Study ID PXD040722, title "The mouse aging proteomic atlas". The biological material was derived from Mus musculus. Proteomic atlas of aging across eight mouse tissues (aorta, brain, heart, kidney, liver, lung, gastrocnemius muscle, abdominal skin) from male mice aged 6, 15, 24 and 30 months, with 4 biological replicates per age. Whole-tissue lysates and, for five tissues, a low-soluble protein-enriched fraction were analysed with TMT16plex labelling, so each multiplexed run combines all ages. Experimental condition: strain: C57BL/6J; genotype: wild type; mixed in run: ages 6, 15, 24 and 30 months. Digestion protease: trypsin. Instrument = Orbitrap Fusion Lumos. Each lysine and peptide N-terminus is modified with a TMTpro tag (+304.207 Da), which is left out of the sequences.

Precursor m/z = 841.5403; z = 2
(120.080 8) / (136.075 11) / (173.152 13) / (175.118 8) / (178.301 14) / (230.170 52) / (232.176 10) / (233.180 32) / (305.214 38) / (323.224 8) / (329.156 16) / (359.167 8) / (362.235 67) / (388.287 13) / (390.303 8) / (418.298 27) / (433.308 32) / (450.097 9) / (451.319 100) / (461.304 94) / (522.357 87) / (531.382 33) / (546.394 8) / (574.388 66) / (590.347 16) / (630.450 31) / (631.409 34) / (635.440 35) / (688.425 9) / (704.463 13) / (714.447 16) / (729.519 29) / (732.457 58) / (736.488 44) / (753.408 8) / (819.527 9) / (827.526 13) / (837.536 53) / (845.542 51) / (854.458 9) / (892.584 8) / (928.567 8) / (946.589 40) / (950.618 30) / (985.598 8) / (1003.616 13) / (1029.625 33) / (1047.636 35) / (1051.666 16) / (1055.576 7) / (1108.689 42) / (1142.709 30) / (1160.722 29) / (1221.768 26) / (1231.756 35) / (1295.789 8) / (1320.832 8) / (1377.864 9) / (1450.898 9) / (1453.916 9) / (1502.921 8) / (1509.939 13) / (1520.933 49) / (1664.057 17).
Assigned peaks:
y1	451.319
b2	461.304
y2	522.357
b1	362.235
b3	574.388
b5	732.457
y5	837.536
b6	845.542
y4	736.488
y8	1108.689
b7	946.589
intact tag	305.214
y3	635.440
b10	1231.756
b8	1047.636
b4	631.409
b8-H2O	1029.625
a2	433.308
y6	950.618
b9-H2O	1142.709
b9	1160.722
y9	1221.768
b5-H2O	714.447
y7	1051.666
b6-H2O	827.526
a5	704.463
y5-H2O	819.527
a3	546.394
y10	1320.832
Hits:
* GVLGTITTLAK: almost certain, 99%
Modifications: only the fixed ones
Formula: C64[13C]14H138N14[15N]4O21
Source protein: Mitochondrial brown fat uncoupling protein 1 (Ucp1, P12242)
Measured neutral mass: 1681.066 Da
Order taken from the database: none